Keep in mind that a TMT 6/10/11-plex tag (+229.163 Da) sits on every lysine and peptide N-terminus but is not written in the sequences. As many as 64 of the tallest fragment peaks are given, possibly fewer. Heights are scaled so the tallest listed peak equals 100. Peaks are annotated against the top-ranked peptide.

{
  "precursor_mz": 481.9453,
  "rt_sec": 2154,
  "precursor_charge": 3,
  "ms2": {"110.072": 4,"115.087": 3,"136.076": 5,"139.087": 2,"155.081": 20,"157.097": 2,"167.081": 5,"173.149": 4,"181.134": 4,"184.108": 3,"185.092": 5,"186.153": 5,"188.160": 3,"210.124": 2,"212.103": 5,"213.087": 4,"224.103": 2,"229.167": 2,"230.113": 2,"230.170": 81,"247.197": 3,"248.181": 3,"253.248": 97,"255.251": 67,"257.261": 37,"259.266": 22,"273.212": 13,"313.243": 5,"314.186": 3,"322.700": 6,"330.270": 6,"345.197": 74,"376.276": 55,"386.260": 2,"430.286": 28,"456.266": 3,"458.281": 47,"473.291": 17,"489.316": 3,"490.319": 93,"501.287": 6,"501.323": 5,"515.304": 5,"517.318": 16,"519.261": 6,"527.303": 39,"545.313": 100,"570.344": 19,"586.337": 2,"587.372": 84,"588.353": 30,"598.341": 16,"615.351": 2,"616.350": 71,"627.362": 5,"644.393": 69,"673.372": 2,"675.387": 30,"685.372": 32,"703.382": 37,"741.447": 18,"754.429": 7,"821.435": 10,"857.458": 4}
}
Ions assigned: y1 = 376.276 | y2 = 490.319 | y3 = 587.372 | y4 = 644.393 | y4++ = 322.700 | y5 = 741.447 | b1 = 345.197 | b2 = 458.281 | b3 = 545.313 | b4 = 616.350 | b5 = 703.382 | b7 = 857.458 | y2-NH3 = 473.291 | y3-NH3 = 570.344 | y4-NH3 = 627.362 | y4-NH3++ = 314.186 | b3-H2O = 527.303 | b4-H2O = 598.341 | b5-H2O = 685.372 | a2 = 430.286 | a3 = 517.318 | a4 = 588.353 | a5 = 675.387 | internal PG = 155.081 | internal SP-CO = 157.097 | internal SP-H2O = 167.081 | internal PN-CO = 184.108 | internal SP = 185.092 | internal PN = 212.103 | cleaved tag = 230.170
Peptide candidates: {"DISASPGPNK": "99%"}
PTMs: only the fixed ones; Formula: C57[13C]8H108N14[15N]2O20; Error: +0.4 ppm; Cleavages seen: 9 of 9; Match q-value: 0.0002; From protein: Alpha-dioxygenase PIOX (alphaDOX1, Q5GQ66); Species: Pisum sativum; Neutral mass: 1442.814 Da

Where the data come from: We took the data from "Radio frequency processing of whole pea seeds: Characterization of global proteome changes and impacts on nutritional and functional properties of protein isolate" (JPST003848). The sample was obtained from Lathyrus oleraceus subsp. oleraceus. Proteolysis was carried out with trypsin. Instrument for these spectra: Q Exactive.